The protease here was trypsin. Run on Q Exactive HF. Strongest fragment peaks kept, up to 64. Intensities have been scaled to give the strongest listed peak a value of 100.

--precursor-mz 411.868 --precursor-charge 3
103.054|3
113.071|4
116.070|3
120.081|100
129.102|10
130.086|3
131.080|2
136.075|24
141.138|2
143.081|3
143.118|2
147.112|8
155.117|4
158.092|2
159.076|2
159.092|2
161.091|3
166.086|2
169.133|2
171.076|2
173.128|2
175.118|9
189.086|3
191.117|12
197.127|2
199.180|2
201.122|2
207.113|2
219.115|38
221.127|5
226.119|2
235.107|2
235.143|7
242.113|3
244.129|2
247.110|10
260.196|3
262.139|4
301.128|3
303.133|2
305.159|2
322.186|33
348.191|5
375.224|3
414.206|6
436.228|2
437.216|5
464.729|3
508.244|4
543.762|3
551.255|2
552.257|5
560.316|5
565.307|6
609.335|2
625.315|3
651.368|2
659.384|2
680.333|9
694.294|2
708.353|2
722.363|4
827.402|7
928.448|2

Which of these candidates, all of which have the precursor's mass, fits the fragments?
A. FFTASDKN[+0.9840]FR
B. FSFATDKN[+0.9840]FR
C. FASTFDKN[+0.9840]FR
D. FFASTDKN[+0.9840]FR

Final answer: C, FASTFDKN[+0.9840]FR.

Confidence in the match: 99%
Labelled peaks: 120.08 (imm F); 131.08 (internal-AS-CO); 158.09 (y1-NH3); 159.08 (internal-AS); 161.09 (internal-ST-CO); 171.08 (internal-ST-H2O); 175.12 (y1); 189.09 (internal-ST); 191.12 (a2); 219.12 (b2); 244.13 (internal-DK); 305.16 (y2-NH3); 322.19 (y2); 414.21 (y6++); 437.22 (y3); 464.73 (y7++); 508.24 (y8++); 543.76 (y9++); 565.31 (y4); 680.33 (y5); 827.40 (y6); 928.45 (y7)